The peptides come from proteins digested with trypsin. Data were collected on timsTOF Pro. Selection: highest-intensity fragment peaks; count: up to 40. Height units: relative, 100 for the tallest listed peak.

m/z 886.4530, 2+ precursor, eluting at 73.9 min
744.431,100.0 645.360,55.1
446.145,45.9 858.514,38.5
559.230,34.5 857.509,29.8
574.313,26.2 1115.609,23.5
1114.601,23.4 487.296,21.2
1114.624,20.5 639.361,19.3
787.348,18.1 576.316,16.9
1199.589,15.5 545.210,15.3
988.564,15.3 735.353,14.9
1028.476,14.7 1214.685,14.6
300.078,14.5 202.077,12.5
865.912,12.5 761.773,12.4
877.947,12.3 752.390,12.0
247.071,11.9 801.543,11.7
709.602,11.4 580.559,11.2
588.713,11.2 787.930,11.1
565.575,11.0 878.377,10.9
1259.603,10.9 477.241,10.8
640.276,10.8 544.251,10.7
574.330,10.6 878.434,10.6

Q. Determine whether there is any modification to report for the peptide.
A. No, none to report.

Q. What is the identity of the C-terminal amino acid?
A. Arginine (R)

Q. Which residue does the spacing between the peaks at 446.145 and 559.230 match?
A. With a residue mass of 113.084, leucine or isoleucine (L/I) matches the gap of 113.085.

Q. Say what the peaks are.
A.
y7 744.431
y6 645.360
b4 446.145
b5 559.230
y8 857.509
y4 487.296
y10 1114.624
b9 1028.476
b3-NH3 300.078
b2 202.077
precursor-NH3++ 877.947
b6-H2O 640.276
y5 574.330

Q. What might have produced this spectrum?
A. SNDEIVQELVASIQAR [firm]